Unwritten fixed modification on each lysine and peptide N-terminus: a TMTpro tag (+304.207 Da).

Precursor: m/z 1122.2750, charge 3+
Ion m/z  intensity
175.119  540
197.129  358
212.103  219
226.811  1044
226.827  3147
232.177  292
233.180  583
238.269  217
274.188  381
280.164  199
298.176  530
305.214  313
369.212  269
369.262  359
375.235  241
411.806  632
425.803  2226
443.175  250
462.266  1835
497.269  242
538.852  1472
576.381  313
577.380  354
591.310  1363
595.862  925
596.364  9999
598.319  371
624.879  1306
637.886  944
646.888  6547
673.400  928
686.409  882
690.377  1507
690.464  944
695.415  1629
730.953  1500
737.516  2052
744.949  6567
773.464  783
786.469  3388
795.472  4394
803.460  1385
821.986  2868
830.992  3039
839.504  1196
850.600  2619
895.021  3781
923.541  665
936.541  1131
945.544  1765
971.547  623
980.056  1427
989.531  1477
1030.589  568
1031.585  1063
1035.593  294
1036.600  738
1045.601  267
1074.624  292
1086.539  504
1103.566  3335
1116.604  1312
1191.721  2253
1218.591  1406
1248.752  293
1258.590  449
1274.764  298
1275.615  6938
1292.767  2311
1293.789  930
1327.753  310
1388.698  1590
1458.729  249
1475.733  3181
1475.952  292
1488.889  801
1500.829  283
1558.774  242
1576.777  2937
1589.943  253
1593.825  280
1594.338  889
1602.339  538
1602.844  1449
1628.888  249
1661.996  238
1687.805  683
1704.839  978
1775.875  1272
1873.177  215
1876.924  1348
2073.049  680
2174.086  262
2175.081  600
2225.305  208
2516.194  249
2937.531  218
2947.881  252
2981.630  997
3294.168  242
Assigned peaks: 175.119 [y1], 274.188 [y2], 375.235 [y3], 462.266 [y4], 591.310 [y5], 690.377 [y6], 803.460 [y7], 989.531 [y9], 1103.566 [y10], 1218.591 [y11], 1275.615 [y12], 1388.698 [y13], 1475.733 [y14], 1576.777 [y15], 1704.839 [y16], 1775.875 [y17], 1876.924 [y18], 2073.049 [y20], 2174.086 [y21], 737.516 [b1], 369.262 [b1^2+], 850.600 [b2], 425.803 [b2^2+], 538.852 [b4^2+], 1191.721 [b5], 596.364 [b5^2+], 1292.767 [b6], 646.888 [b6^2+], 695.415 [b7^2+], 1488.889 [b8], 744.949 [b8^2+], 1589.943 [b9], 795.472 [b9^2+], 830.992 [b10^2+], 895.021 [b11^2+], 945.544 [b12^2+], 1045.601 [b14^2+], 1086.539 [y10-17], 1258.590 [y12-17], 1558.774 [y15-18], 1687.805 [y16-17], 1274.764 [b6-18], 637.886 [b6-18^2+], 686.409 [b7-18^2+], 786.469 [b9-18^2+], 821.986 [b10-18^2+], 936.541 [b12-18^2+], 980.056 [b13-18^2+], 1036.600 [b14-18^2+], 1116.604 [precursor-17^3+], 197.129 [internal-PV], 280.164 [internal-TPV-18], 298.176 [internal-TPV], 369.212 [internal-PVTA], 443.175 [internal-PEDT], 497.269 [internal-PVTAQ], 598.319 [internal-PVTAQT], 305.214 [tag ion], 2175.081 [y21 iso1]
Suggested sequence: KLPEDTPVTAQTSIGDNGEIVESTVR - 0.99
Elemental formula: C132[13C]14H244N34[15N]4O51
Monoisotopic mass: 3363.8019 Da
Error: +0.4 ppm
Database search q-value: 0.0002
Order not shown by the fragments: P3-E4, G18-E19

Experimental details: The proteins had been digested by trypsin. Analysis was carried out on Orbitrap Fusion Lumos.